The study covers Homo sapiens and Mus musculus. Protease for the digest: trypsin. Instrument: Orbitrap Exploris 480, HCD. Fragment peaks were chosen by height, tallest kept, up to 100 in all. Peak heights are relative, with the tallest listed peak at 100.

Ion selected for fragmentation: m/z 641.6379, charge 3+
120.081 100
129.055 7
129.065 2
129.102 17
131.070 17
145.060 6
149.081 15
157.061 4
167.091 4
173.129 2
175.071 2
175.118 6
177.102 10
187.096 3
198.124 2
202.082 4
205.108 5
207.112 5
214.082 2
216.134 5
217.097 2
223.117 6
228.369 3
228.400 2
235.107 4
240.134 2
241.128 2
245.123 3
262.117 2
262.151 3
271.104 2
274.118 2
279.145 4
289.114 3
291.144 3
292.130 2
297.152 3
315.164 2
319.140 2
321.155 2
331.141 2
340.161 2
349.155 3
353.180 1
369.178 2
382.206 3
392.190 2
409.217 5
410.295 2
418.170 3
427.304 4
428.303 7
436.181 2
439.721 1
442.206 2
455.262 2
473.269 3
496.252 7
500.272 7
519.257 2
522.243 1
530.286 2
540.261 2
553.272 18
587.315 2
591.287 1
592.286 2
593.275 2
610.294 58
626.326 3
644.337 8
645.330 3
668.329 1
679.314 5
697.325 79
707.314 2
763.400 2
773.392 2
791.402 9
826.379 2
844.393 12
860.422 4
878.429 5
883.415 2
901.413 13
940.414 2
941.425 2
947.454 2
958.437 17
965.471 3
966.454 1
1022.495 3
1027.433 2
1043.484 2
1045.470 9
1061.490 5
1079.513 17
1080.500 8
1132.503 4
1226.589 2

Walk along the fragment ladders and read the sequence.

Since the precursor at m/z 641.6379 has charge 3+, its neutral mass is 1921.892 Da.

y series, C-terminal residue first, counted from water plus a proton (19.018):
y1 175.118: +156.100 = R
y2 262.151: +87.033 = S
y3 409.217: +147.066 = F
y4 496.252: +87.035 = S
y5 553.272: +57.020 = G
y6 610.294: +57.022 = G
y7 697.325: +87.031 = S
y8 844.393: +147.068 = F
y9 901.413: +57.020 = G
y10 958.437: +57.024 = G
y11 1045.470: +87.033 = S
y12 1132.503: +87.033 = S
Spacing between the final y ion and MH+: 790.40 = a gap that this step does not resolve

b-ion series, N-terminus onward, starting at 1.007 (a proton):
b2 216.134: +215.127 = a gap (could be K + S, in either order)
b ion 473.269: +257.135 = a gap (could be A + W, or E + K, or R + T, in either order)
b ion 530.286: +57.017 = G
b ion 587.315: +57.029 = G
b ion 644.337: +57.022 = G
b ion 791.402: +147.065 = F
b ion 878.429: +87.027 = S
b ion 965.471: +87.042 = S
b ion 1022.495: +57.024 = G
b ion 1079.513: +57.018 = G
b ion 1226.589: +147.076 = F

Sequence with mass gaps: <gap 215.127><gap 257.135>GGGFSSGGFSGGSFSR.

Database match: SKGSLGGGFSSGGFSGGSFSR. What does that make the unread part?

SK accounts for the 215.127 gap (calc. 215.127).
GSL accounts for the 257.135 gap (calc. 257.138).
The peptide's calculated mass is 1921.892 Da.

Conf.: 95%
Peak identities: 120.08: immonium F, 145.06: internal GS, 157.06: internal SS-H2O, 175.07: internal SS, 175.12: y(1), 198.12: b(2)-H2O, 202.08: internal SGG, 207.11: internal FS-CO, 216.13: b(2), 217.10: internal FS-H2O, 235.11: internal FS, 245.12: y(2)-NH3, 262.12: internal GGF, 262.15: y(2), 274.12: internal GFS-H2O, 289.11: internal SSGG, 292.13: internal GFS, 315.16: internal GSLG, 319.14: internal GGGF, 340.16: y(7)-H2O++, 392.19: y(3)-NH3, 409.22: y(3), 439.72: b(10)++, 442.21: y(9)-H2O++, 455.26: b(5)-H2O, 473.27: b(5), 496.25: y(4), 530.29: b(6), 540.26: b(13)++, 553.27: y(5), 587.32: b(7), 592.29: y(6)-H2O, 593.28: y(6)-NH3, 610.29: y(6), 626.33: b(8)-H2O, 644.34: b(8), 679.31: y(7)-H2O, 697.33: y(7), 773.39: b(9)-H2O, 791.40: b(9), 826.38: y(8)-H2O, 844.39: y(8), 860.42: b(10)-H2O, 878.43: b(10), 883.42: y(9)-H2O, 901.41: y(9), 940.41: y(10)-H2O, 941.43: y(10)-H2O 13C, 947.45: b(11)-H2O, 958.44: y(10), 965.47: b(11), 1022.50: b(12), 1045.47: y(11), 1061.49: b(13)-H2O, 1079.51: b(13), 1132.50: y(12), 1226.59: b(14)